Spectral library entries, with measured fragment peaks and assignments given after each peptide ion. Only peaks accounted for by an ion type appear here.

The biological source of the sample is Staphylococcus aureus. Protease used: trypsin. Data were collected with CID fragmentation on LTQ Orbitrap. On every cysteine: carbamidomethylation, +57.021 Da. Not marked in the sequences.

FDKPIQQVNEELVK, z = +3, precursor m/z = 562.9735
> 235.108 3 a2
> 244.129 1 internal DK
> 246.181 1 y2
> 263.103 8 b2
> 339.203 2 internal PIQ
> 356.195 3 b6-H2O++
> 356.689 3 b6-NH3++
> 359.266 2 y3
> 365.200 14 b6++
> 373.187 4 b3-H2O
> 391.198 7 b3
> 415.734 6 y7++
> 420.224 4 b7-H2O++
> 420.718 6 b7-NH3++
> 429.230 22 b7++
> 467.261 3 internal PIQQ
> 467.298 2 internal KPIQ
> 469.759 5 b8-H2O++
> 470.254 7 b8-NH3++
> 470.758 9 y8-H2O++
> 478.764 28 b8++
> 488.308 6 y4
> 527.273 2 b9-NH3++
> 534.788 3 y9-H2O++
> 535.784 5 b9++
> 543.794 4 y9++
> 566.330 4 internal PIQQV
> 583.324 2 b5-H2O
> 600.304 1 b10++
> 601.334 8 b5
> 617.351 10 y5
> 640.349 3 y11-NH3++
> 648.862 9 y11++
> 664.829 1 b11++
> 665.328 1 b11++ 13C
> 704.397 12 y12-NH3++
> 711.382 1 b6-H2O
> 712.366 2 b6-NH3
> 712.910 39 y12++
> 714.371 3 y6-NH3
> 721.370 3 b12++
> 729.393 12 b6
> 731.393 100 y6
> 770.423 18 y13++
> 813.436 1 y7-NH3
> 830.462 31 y7
> 839.440 1 b7-H2O
> 840.430 1 b7-NH3
> 857.452 15 b7
> 941.494 6 y8-NH3
> 956.521 3 b8
> 958.521 24 y8
Confidence: 0.99

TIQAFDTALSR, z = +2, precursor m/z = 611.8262
> 187.144 7 a2
> 215.139 5 b2
> 262.151 11 y2
> 343.198 13 b3
> 375.235 12 y3
> 414.236 13 b4
> 446.272 11 y4
> 495.754 37 y9-H2O++
> 504.760 100 y9++
> 543.292 4 b5-H2O
> 547.320 11 y5
> 561.303 10 b5
> 602.816 13 precursor-H2O++
> 662.347 29 y6
> 676.330 8 b6
> 777.380 5 b7
> 809.414 42 y7
> 848.413 8 b8
> 880.452 54 y8
> 943.492 5 b9-H2O
> 961.498 13 b9
> 1008.512 55 y9
Confidence: 0.99

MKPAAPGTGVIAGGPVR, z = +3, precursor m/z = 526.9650
> 240.135 8 internal PAA
> 260.143 5 b2
> 278.664 2 y6++
> 335.207 11 y7++
> 368.230 19 internal KPAA
> 371.241 7 y3
> 394.210 2 internal PAAPG
> 406.210 1 b9++
> 412.220 8 internal PGTGV
> 428.263 23 y4
> 446.740 2 b10-H2O++
> 455.746 13 b10++
> 485.284 100 y5
> 495.257 1 internal PAAPGT
> 499.271 12 b5
> 503.283 6 b11-H2O++
> 512.288 19 b11++
> 520.961 1 precursor-H2O+++
> 538.801 8 b12-H2O++
> 540.813 6 y12++
> 547.806 21 b12++
> 556.322 47 y6
> 567.313 3 b13-H2O++
> 576.318 12 b13++
> 604.829 4 b14++
> 660.377 12 y15++
> 669.406 17 y7
> 702.889 1 b16++
> 703.391 2 b16++ 13C
> 754.393 1 b8
> 811.412 2 b9
> 910.483 12 b10
> 1023.559 2 b11
Confidence: 0.99

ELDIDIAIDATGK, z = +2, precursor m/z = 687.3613
> 225.123 3 b2-H2O
> 305.182 4 y3
> 340.151 7 b3-H2O
> 344.146 3 internal DID
> 358.161 4 b3
> 376.219 6 y4
> 443.251 3 a4
> 453.235 12 b4-H2O
> 471.245 6 b4
> 491.247 42 y5
> 568.262 56 b5-H2O
> 586.271 8 b5
> 604.331 36 y6
> 675.368 100 y7
> 678.357 7 precursor-H2O++
> 699.356 8 b6
> 752.383 28 b7-H2O
> 770.397 19 b7
> 788.453 27 y8
> 865.468 12 b8-H2O
> 883.478 14 b8
> 903.479 81 y9
> 1016.563 15 y10
> 1069.540 3 b10
> 1131.588 22 y11
> 1152.575 3 b11-H2O
> 1170.590 4 b11
Confidence: 0.99